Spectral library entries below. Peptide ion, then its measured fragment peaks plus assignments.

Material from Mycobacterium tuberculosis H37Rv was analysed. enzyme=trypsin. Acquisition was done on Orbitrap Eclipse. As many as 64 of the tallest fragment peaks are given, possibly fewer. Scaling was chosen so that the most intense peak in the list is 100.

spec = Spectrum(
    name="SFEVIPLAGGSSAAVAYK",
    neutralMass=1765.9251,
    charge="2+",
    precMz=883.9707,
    moz=[120.081,129.102,136.075,175.119,181.663,183.113,183.149,187.071,201.123,207.113,211.144,216.097,229.118,235.108,237.124,249.160,270.108,277.118,282.182,284.160,301.188,310.175,329.183,330.190,336.156,346.140,358.164,358.209,364.151,381.215,435.224,445.208,463.220,471.292,477.237,480.283,484.325,551.319,552.279,570.290,596.323,601.292,623.312,641.327,684.371,694.351,709.387,712.363,746.374,783.425,811.430,817.414,853.443,910.463,930.501,981.504,983.579,1045.547,1058.596,1173.623,1188.594,1191.636,1304.712,1373.734],
    intensity=[9,6,15,7,10,7,14,7,10,60,9,18,11,47,8,7,4,9,8,4,7,6,7,17,4,8,4,21,100,7,12,5,29,5,6,6,4,6,6,5,7,5,6,12,4,9,6,18,7,5,15,11,6,15,8,16,6,5,7,11,5,60,5,8],
    ion=["imm(F)","y(1)-H2O","imm(Y)","","","","internal IP-CO","","internal EV-CO","a(2)","internal IP","","internal EV","b(2)","","","","internal FE","internal PLA","","","y(2)","","","a(3)","b(3)-H2O","","","b(3)","y(3)","a(4)","b(4)-H2O","b(4)","","","y(4)","","y(5)","","","y(13)^2","","","","","","y(7)","","","","","","y(9)","y(10)","","y(11)","","","","y(13)-H2O","","y(13)","y(14)",""]
)
Confidence: 0.99

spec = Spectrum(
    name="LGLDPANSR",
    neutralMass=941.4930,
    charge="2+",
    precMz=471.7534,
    moz=[120.081,127.086,129.102,130.086,136.075,143.081,143.118,155.117,168.113,171.113,173.128,175.119,183.113,185.092,199.180,201.123,219.148,229.119,256.026,258.091,272.646,276.167,304.176,328.210,330.147,330.192,347.221,391.194,392.197,396.690,399.227,408.201,411.248,422.704,426.122,426.226,428.270,429.225,439.241,447.232,453.236,454.255,455.238,474.232,499.219,527.255,538.264,539.267,544.286,587.319,639.315,640.315,659.314,729.399,740.362,741.364,747.350,773.468,792.374,810.384,827.390,828.396,829.409,844.401],
    intensity=[11,4,7,5,4,11,5,4,6,5,13,17,5,4,4,12,3,4,5,7,8,52,5,5,3,100,4,4,5,5,5,21,4,22,39,7,3,13,11,4,6,34,7,18,4,4,9,12,77,9,9,19,11,5,10,28,18,5,10,5,5,31,26,5],
    ion=["","","","","","","a(2)","","","b(2)","","y(1)","","","","","","","","","y(5)^2","","","","","","","","","","b(4)","","","","","","","y(4)-H2O","","y(4)","","","","","","y(5)-NH3","","","y(5)","","","","y(6)","","","","","","","","","","y(8)",""]
)
Confidence: 0.99